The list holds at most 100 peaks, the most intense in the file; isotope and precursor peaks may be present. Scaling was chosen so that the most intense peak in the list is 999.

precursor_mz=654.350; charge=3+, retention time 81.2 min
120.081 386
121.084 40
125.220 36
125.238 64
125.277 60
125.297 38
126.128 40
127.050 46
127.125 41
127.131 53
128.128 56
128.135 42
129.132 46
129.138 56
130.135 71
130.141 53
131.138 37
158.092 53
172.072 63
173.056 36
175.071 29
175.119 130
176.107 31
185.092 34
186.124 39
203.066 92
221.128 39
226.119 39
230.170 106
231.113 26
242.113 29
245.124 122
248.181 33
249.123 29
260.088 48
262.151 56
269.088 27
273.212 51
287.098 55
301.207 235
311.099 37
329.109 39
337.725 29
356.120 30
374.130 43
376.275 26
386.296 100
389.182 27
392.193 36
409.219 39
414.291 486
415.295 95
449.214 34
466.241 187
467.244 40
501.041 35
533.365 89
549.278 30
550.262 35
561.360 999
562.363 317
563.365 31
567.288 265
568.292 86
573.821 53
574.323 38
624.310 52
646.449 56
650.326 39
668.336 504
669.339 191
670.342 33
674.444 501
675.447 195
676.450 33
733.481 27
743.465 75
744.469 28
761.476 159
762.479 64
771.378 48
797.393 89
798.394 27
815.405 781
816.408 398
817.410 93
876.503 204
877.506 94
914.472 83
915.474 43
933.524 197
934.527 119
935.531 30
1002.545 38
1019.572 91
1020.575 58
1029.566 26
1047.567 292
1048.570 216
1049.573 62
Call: (tmt)-AIFLSDGNVFTTGFSR (high)
Chemical formula: C87[13C]4H138N21[15N]O26; Theoretical neutral mass: 1960.0257 Da; Bonds covered: 15 of 15; Organism: Gadus morhua; Measured neutral mass: 1960.028 Da; Order taken from the database: none
Annotated peaks:
b3 561.360
y7 815.405
y6 668.336
b4 674.444
b2 414.291
y7 isotope 816.408
imm(F) 120.081
b3 isotope 562.363
b8 1047.567
y5 567.288
b1 301.207
b8 isotope 1048.570
b6 876.503
b7 933.524
b4 isotope 675.447
y6 isotope 669.339
y4 466.241
b5 761.476
y1 175.119
y2-17 245.124
b7 isotope 934.527
cleaved tag 230.170
a2 386.296
b2 isotope 415.295
b6 isotope 877.506
y7 2nd isotope 817.410
internal-SD 203.066
a8 1019.572
a3 533.365
y7-18 797.393
y5 isotope 568.292
y8 914.472
b5-18 743.465
reporter ion 130.135
b5 isotope 762.479
internal-GN 172.072
b8 2nd isotope 1049.573
a8 isotope 1020.575
reporter ion 129.138
reporter ion 128.128
a4 646.449
y2 262.151
internal-DGN 287.098
reporter ion 127.131
y1-17 158.092
reporter ion 130.141
a1 273.212
internal-SDG 260.088
reporter ion 129.132
internal-SDGN 374.130
y8 isotope 915.474
reporter ion 128.135
reporter ion 127.125
imm(F) isotope 121.084
reporter ion 126.128
y4 isotope 467.244
internal-FT-28 221.128
y6-18 650.326
y3 409.219
reporter ion 131.138
internal-DG 173.056
y3-17 392.193
y5-17 550.262
y4-17 449.214
b4 2nd isotope 676.450
y6 2nd isotope 670.342
b3 2nd isotope 563.365
y5-18 549.278
b7 2nd isotope 935.531
internal-FT 249.123
internal-SD-28 175.071
b5-18 isotope 744.469
y7-18 isotope 798.394
a5 733.481
internal-FT-18 231.113
b8-18 1029.566

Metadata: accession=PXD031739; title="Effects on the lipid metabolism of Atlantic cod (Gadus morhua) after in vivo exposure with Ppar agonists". The material is from Gadus morhua. Sample details: material: liver. Digestion of the proteins employed trypsin. The fragmentation method was HCD, and the measurements were made on Q Exactive.